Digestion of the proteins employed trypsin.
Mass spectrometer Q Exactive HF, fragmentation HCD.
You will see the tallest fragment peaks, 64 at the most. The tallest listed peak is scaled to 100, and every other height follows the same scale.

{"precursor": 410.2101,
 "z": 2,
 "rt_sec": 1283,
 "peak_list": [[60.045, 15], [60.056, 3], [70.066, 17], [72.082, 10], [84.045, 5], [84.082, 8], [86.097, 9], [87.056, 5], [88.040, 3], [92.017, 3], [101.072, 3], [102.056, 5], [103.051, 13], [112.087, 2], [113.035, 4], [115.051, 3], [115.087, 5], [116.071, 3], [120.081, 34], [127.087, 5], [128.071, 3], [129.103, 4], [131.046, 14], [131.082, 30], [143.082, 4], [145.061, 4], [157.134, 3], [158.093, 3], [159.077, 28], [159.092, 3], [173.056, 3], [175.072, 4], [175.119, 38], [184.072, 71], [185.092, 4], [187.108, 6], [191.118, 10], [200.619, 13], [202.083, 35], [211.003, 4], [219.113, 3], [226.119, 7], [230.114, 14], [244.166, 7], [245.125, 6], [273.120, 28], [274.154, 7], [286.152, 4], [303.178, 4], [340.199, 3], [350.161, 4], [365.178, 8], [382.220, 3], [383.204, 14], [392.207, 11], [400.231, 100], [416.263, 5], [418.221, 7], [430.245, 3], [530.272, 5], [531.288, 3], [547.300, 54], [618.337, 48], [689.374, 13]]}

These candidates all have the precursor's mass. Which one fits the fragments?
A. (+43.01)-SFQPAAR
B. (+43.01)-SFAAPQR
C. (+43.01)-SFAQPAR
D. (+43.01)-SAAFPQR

Result: D, (+43.01)-SAAFPQR. Match counts for b and y ions: 3 for A, 5 for B, 3 for C and 10 for D.

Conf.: highly likely, 90%
Fragment ions: y1 at 175.119, y2 at 303.178, y3 at 400.231, y4 at 547.300, y4^2 at 274.154, y5 at 618.337, y6 at 689.374, b1 at 131.046, b2 at 202.083, b3 at 273.120, y1-NH3 at 158.093, y2-NH3 at 286.152, y3-H2O at 382.220, y3-NH3 at 383.204, y4-NH3 at 530.272, b2-H2O at 184.072, a1 at 103.051, a3 at 245.125, int(AA-CO) at 115.087, int(AA) at 143.082, int(AF-CO) at 191.118, int(AF) at 219.113, int(PQ) at 226.119, immonium S at 60.045, immonium P at 70.066, immonium Q-NH3 at 84.045, immonium Q at 101.072, immonium R-NH3 at 112.087, immonium F at 120.081